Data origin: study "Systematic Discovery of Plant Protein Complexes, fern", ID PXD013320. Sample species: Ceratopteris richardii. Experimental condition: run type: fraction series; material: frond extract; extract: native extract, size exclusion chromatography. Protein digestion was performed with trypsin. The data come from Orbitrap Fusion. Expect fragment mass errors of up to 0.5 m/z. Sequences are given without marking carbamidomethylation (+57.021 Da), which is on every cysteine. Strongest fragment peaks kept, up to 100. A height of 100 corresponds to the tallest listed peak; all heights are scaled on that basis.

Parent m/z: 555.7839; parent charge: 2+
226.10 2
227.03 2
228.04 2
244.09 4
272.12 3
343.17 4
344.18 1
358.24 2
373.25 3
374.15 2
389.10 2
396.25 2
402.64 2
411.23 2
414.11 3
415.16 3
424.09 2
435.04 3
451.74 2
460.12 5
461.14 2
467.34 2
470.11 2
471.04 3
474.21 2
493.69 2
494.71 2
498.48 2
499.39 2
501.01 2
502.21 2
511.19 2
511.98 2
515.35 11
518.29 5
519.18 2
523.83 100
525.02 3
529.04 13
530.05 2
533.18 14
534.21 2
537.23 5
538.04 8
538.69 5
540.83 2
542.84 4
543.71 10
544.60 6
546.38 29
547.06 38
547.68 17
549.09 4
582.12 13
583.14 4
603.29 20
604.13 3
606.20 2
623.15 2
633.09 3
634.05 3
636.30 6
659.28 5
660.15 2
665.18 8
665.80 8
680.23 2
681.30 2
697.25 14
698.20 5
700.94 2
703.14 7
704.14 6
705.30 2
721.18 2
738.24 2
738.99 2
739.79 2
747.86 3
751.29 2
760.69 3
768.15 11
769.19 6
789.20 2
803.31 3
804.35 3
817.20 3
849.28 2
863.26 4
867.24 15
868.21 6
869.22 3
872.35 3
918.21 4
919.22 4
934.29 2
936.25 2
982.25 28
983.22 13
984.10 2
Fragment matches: [(435.04, "y3"), (582.12, "y4"), (697.25, "y5"), (768.15, "y6"), (867.24, "y7"), (982.25, "y8"), (244.09, "b2"), (414.11, "b4"), (529.04, "b5"), (918.21, "b8-H2O"), (547.06, "precursor-H2O++"), (530.05, "b5 isotope"), (583.14, "y4 isotope"), (698.20, "y5 isotope"), (769.19, "y6 isotope"), (868.21, "y7 isotope"), (983.22, "y8 isotope")]
Candidate: KDVADFIM[Oxidation]R - high
PTMs: oxidation on M8
Molecular formula: C48H79N13O15S
Calculated mass: 1109.5539 Da
Precursor error: -0.6 ppm
Explained intensity: 30%
Cleavages seen: 6 of 8
Species: Ceratopteris richardii
Neutral mass: 1109.553 Da